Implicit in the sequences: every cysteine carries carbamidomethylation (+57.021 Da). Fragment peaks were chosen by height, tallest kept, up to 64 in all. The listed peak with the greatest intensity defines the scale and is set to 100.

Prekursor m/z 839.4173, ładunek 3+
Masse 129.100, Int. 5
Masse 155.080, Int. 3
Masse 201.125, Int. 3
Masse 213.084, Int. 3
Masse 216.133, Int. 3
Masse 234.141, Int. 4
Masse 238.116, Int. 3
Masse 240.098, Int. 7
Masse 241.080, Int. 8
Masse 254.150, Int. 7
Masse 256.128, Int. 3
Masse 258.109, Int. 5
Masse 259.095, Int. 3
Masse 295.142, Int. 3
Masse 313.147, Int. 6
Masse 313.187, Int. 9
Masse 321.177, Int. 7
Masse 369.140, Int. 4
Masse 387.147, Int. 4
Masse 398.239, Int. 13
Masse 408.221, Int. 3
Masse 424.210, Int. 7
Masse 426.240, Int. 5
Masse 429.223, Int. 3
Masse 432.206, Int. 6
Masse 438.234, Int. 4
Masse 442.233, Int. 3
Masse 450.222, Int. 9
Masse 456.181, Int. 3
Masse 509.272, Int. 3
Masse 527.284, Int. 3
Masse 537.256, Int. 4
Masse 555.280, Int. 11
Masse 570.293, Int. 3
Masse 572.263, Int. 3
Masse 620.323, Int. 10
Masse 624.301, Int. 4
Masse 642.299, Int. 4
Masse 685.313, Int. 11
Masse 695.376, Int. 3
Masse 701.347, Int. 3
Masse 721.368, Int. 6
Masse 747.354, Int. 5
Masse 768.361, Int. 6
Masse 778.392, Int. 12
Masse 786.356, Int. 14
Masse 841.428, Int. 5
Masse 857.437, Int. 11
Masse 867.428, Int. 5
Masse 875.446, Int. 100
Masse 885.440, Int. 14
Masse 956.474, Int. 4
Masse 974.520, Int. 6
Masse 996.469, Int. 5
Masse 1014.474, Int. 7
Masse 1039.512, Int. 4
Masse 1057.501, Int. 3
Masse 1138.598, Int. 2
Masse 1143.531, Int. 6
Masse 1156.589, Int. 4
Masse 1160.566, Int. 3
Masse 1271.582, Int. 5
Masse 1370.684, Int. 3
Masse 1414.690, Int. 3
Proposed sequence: ASIPSKEQDTVEEQVPGTGLESSK [0.99]
Chemical formula: C105H174N28O43 | Monoisotopic mass: 2515.2290 Da | Precursor error: +0.4 ppm | Cleavages seen: 13 of 23 | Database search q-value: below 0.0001 | Measured neutral mass: 2515.230 Da | Residues the ladder does not order: A1-Q8, G19-L20, S23-K24
Ions assigned: 155.08 is int. PG; 201.13 is int. SI; 216.13 is y2-H2O; 234.14 is y2; 238.12 is int. PGT-H2O; 240.10 is int. EQ-H2O; 241.08 is int. EE-H2O; 254.15 is b3-H2O; 256.13 is int. PGT; 258.11 is int. EQ; 259.10 is int. EE; 313.19 is int. PSK; 321.18 is y3; 429.22 is y9-H2O²⁺; 432.21 is y4-H2O; 438.23 is y9²⁺; 450.22 is y4; 555.28 is int. PGTGLE; 570.29 is b11-NH3²⁺; 620.32 is y6; 685.31 is int. PSKEQD; 695.38 is b7-H2O; 721.37 is y7; 778.39 is y8; 841.43 is b8; 857.44 is y9-H2O; 875.45 is y9; 956.47 is b9; 974.52 is y10; 1039.51 is b10-H2O; 1057.50 is b10; 1156.59 is b11; 1414.69 is b13

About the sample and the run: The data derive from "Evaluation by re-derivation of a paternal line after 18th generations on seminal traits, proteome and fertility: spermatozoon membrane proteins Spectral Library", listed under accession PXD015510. Species of origin: Oryctolagus cuniculus cuniculus. Enzyme used for proteolysis: trypsin. The data come from TripleTOF 5600.